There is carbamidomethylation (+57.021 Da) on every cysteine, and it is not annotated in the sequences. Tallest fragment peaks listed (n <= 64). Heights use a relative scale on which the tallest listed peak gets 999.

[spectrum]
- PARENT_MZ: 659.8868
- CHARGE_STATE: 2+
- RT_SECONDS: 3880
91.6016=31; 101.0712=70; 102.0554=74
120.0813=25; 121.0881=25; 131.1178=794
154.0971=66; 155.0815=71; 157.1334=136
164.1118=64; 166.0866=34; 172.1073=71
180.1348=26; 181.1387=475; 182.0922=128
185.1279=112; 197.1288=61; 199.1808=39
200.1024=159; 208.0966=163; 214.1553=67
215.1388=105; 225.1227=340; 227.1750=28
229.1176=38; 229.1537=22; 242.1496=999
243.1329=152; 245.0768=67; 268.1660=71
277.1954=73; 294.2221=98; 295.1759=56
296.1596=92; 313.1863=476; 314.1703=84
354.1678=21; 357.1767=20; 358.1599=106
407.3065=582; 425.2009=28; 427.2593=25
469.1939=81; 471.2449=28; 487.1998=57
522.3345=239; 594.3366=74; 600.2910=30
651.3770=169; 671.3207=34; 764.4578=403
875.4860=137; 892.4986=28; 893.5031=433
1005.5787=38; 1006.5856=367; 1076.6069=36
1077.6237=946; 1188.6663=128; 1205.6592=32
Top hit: IQAIELEDLLR(+6.02)
ID confidence: 99%
Calculated mass: 1317.7599 Da | From protein: Biglycan (BGN, P21810) | Protein positions: 241-251
Ion assignments: 101.0712 is imm(Q); 102.0554 is imm(E); 157.1334 is internal AI-CO; 164.1118 is y1-NH3; 172.1073 is internal QA-CO; 181.1387 is y1; 185.1279 is internal AI; 199.1808 is internal LL-CO; 200.1024 is internal QA; 214.1553 is a2; 215.1388 is internal IE-CO; 225.1227 is b2-NH3; 227.1750 is internal LL; 229.1176 is internal DL; 242.1496 is b2; 243.1329 is internal IE; 245.0768 is internal ED; 277.1954 is y2-NH3; 294.2221 is y2; 295.1759 is b3-H2O; 296.1596 is b3-NH3; 313.1863 is b3; 314.1703 is internal AIE; 358.1599 is internal LED; 407.3065 is y3; 471.2449 is internal LEDL; 487.1998 is internal ELED; 522.3345 is y4; 594.3366 is y10-H2O²⁺; 651.3770 is y5; 764.4578 is y6; 875.4860 is y7-H2O; 893.5031 is y7; 1006.5856 is y8; 1077.6237 is y9

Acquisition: Organism of origin: Homo sapiens. Conditions of this sample: material: skin, forearm (sun-exposed). Proteins were cut into peptides with trypsin. The experiment used LTQ Orbitrap Velos as its mass spectrometer.